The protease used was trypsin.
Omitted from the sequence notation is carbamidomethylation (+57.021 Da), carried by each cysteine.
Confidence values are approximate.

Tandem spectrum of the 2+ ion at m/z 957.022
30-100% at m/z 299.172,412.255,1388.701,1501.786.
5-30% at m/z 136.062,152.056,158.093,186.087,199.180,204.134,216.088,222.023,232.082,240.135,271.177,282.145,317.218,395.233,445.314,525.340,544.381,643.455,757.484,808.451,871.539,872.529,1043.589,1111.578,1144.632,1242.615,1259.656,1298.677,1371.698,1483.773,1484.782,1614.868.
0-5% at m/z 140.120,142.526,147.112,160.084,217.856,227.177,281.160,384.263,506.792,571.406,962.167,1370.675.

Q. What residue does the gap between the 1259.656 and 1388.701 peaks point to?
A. Observed 129.045, residue mass 129.043, matched to glutamate (E).

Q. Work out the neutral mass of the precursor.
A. 1912.029 Da. Working: subtract the proton mass 1.00728 from the m/z, then multiply by 2.

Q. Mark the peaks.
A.
- 147.112: y1
- 204.134: y2
- 317.218: y3
- 445.314: y4
- 544.381: y5
- 643.455: y6
- 871.539: y8
- 1043.589: y10
- 1144.632: y11
- 1259.656: y12
- 1388.701: y13
- 1501.786: y14
- 1614.868: y15
- 186.087: b2
- 299.172: b3
- 412.255: b4
- 525.340: b5
- 1483.773: y14-H2O
- 281.160: b3-H2O
- 282.145: b3-NH3
- 395.233: b4-NH3
- 158.093: a2
- 271.177: a3
- 384.263: a4
- 199.180: internal LI-CO
- 227.177: internal LI
- 1484.782: y14-H2O isotope

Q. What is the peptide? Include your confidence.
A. NALIIEDTGDNNVVKIGK (firm, 99%)

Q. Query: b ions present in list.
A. b2, b3, b4 and b5.

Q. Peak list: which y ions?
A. y1, y2, y3, y4, y5, y6, y8, y10, y11, y12, y13, y14 and y15.

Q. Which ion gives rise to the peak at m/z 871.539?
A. The ion at m/z 871.539 is y8, corresponding to the last 8 residues (NNVVKIGK), charge 1+.